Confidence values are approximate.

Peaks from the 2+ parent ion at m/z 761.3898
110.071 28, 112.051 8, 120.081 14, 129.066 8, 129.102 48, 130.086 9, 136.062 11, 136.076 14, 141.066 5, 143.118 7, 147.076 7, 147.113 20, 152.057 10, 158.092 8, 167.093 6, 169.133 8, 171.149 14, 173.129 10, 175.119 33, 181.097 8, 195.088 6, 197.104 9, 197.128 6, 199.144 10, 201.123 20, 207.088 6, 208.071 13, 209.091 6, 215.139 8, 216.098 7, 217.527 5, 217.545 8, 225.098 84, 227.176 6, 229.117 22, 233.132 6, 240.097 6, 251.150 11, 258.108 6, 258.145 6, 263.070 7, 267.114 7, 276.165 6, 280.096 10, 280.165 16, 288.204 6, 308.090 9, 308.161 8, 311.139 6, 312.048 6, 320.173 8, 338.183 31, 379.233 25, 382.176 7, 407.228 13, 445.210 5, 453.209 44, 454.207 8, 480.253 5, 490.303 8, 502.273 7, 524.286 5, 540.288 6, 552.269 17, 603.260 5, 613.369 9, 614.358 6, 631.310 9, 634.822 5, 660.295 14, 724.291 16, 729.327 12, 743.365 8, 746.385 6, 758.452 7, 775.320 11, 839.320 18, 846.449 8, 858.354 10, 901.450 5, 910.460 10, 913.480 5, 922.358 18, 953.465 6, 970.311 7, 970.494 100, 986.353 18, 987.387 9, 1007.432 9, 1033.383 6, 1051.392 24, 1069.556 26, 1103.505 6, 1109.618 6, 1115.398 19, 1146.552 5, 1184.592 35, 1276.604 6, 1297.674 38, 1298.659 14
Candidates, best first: {"SHLDVPLEENVNR": "99%"}
Molecular formula: C64H104N20O23
Mass error: +4.4 ppm
Bond coverage: 7 of 12
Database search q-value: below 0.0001
Source protein: Coiled-coil domain-containing protein 124 (ccdc124, Q6PHE8)
Observed mass: 1520.765 Da
Stretches of unproven order: S1-H2, P6-E8, N10-N12
Marked peaks: 970.494 -> y8, 225.098 -> b2, 453.209 -> b4, 1297.674 -> y11, 1184.592 -> y10, 175.119 -> y1, 338.183 -> b3, 110.071 -> Imm-H, 1069.556 -> y9, 631.310 -> y5, 197.104 -> a2, 320.173 -> b3-H2O, 158.092 -> y1-NH3, 502.273 -> y4, 207.088 -> b2-H2O, 953.465 -> y8-NH3

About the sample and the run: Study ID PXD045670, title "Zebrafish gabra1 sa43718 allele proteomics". Material from Danio rerio was analysed. Proteins were proteolysed with trypsin. Instrument: Q Exactive.